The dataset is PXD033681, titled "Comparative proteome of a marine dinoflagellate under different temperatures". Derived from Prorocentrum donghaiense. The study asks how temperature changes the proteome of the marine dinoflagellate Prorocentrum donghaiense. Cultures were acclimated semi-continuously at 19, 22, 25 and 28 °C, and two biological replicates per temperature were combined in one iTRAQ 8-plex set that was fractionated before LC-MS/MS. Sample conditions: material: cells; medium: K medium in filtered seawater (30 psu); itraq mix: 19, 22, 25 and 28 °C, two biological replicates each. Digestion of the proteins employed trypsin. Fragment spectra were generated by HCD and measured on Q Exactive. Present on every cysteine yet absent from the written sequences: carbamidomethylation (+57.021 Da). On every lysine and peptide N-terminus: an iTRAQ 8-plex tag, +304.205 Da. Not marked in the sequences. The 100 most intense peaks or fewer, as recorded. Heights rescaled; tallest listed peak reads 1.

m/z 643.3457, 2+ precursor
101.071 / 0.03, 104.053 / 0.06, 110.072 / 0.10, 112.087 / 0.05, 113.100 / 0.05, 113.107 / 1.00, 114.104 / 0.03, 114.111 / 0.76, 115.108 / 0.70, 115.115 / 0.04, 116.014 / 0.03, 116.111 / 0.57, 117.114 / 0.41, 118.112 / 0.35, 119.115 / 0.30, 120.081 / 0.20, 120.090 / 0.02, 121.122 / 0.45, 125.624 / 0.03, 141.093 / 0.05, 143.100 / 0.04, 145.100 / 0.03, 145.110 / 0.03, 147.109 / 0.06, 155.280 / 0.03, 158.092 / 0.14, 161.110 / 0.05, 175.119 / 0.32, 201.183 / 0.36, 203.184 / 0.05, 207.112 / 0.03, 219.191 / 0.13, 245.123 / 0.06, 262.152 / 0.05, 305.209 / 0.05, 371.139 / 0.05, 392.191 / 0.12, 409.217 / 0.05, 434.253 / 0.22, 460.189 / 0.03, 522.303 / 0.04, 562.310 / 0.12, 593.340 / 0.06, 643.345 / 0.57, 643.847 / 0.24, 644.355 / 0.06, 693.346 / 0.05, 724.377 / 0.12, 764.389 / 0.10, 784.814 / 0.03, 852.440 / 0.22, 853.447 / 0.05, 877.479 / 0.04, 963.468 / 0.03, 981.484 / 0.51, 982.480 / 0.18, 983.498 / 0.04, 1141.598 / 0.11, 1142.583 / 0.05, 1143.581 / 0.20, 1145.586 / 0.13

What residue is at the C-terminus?
Arginine, i.e. R.

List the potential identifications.
EQMAIFSR
Match confidence: 0.99

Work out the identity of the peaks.
113.11 tag reporter, 114.11 tag reporter, 115.11 tag reporter, 116.11 tag reporter, 643.35 precursor^2, 121.12 tag reporter, 117.11 tag reporter, 118.11 tag reporter, 175.12 y1, 119.12 tag reporter, 643.85 precursor^2 13C, 852.44 y7, 434.25 b1, 158.09 y1-NH3, 724.38 y6, 562.31 b2, 392.19 y3-NH3, 764.39 b4, 104.05 imm. M, 245.12 y2-NH3, 593.34 y5, 112.09 imm. R-NH3, 409.22 y3, 853.45 y7 13C, 693.35 b3, 305.21 tag ion, 262.15 y2, 522.30 y4, 115.12 tag reporter, 877.48 b5, 101.07 imm. Q, 114.10 tag reporter

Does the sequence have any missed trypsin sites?
It has none.

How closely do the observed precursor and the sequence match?
Calc. m/z 643.3474, error -2.7 ppm.

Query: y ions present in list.
y1, y2, y3, y4, y5, y6 and y7.

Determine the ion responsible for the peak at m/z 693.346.
It is b3 at m/z 693.346: the first 3 residues (EQM), charge 1+.